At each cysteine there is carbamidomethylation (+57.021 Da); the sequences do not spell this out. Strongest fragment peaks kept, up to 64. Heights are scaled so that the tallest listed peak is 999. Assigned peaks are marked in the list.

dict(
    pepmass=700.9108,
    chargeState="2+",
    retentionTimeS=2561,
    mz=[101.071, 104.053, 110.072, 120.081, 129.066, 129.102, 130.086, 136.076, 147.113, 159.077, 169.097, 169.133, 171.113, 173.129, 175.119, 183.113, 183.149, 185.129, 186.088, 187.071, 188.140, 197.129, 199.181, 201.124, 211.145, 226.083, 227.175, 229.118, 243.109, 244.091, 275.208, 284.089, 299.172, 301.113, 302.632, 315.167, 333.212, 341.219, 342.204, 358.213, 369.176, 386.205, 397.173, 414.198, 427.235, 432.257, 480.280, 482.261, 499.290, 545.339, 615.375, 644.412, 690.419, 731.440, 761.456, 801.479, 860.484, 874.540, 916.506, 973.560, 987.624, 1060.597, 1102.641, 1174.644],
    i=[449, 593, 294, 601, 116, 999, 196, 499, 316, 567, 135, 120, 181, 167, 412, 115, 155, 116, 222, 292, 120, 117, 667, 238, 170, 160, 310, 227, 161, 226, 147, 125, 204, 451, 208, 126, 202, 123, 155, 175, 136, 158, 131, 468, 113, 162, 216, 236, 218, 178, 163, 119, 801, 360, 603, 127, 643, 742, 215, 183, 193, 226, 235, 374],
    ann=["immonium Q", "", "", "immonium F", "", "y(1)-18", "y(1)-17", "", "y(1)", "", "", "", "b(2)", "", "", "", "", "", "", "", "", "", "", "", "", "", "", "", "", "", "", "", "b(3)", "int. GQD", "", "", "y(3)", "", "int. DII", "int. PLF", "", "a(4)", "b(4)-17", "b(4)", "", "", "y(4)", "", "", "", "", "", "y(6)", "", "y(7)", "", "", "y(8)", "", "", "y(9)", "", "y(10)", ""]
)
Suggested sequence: IGQDIIAPLFSVK
P(correct): 99%
Mods: none
Molecular formula: C66H109N15O18
Calculated mass: 1399.8075 Da
Precursor error: -0.3 ppm
From protein: Sec1 family domain containing protein 1 (EmuJ_000767000, A0A068Y5N2)
Residues: 39-51

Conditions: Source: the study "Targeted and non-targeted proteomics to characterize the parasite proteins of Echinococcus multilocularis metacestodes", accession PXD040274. The specimen is from Echinococcus multilocularis. Conditions of this sample: material: metacestode vesicle tissue; method: nanoLC C18, Q Exactive, data-dependent label-free. The enzyme used for digestion was trypsin. Fragmented by HCD.